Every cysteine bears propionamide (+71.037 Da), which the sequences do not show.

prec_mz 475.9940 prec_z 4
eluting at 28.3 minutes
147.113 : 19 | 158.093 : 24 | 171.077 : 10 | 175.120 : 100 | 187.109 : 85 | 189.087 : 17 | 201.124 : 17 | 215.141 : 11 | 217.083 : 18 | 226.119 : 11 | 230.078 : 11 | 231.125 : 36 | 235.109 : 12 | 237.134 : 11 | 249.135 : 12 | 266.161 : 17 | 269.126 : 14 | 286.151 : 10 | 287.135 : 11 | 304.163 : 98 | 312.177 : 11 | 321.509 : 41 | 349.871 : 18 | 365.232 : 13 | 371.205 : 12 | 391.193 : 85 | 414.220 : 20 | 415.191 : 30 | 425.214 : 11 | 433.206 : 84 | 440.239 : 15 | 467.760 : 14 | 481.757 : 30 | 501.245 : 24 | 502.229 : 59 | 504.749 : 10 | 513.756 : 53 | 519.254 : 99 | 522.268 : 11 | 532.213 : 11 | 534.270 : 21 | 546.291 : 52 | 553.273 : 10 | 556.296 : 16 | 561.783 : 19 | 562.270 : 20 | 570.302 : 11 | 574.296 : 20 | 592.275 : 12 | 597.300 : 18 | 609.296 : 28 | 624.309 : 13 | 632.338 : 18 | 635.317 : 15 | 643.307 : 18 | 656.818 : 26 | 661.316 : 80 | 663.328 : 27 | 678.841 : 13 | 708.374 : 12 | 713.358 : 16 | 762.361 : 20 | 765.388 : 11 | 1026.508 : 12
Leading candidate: KHVEDVGKNDFLQSER (confidence 0.99)
Modified residues: none
Monoisotopic mass: 1899.9439 Da
Mass error: +1.6 ppm
Explained intensity: 45%
Bond coverage: 12 of 15
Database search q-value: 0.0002
Taxon: Homo sapiens
Order taken from the database: K1-H2, E4-D5, N9-D10
Peak annotations: 158.09: y1-NH3; 175.12: y1; 189.09: int(SE-CO); 217.08: int(SE); 230.08: int(ND); 237.13: int(HV); 249.14: b2-NH3; 266.16: b2; 286.15: y2-H2O; 287.14: y2-NH3; 304.16: y2; 365.23: b3; 391.19: y3; 501.25: y4-H2O; 502.23: y4-NH3; 504.75: y8++; 519.25: y4; 553.27: b10-NH3++; 561.78: b10++; 592.28: b5-NH3; 597.30: y10++; 609.30: b5; 632.34: y5; 635.32: b11++; 708.37: b6; 765.39: b7

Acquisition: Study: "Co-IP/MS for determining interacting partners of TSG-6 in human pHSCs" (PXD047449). Sample organism: Homo sapiens. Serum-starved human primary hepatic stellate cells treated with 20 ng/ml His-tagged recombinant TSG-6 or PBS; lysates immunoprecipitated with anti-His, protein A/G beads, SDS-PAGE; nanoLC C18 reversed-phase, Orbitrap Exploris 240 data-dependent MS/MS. Sample conditions: material: primary hepatic stellate cells; treatment: recombinant His-tagged TSG-6; time: 2 h; extract: anti-His tag co-immunoprecipitation. Protein cleavage by trypsin. Fragmentation by HCD.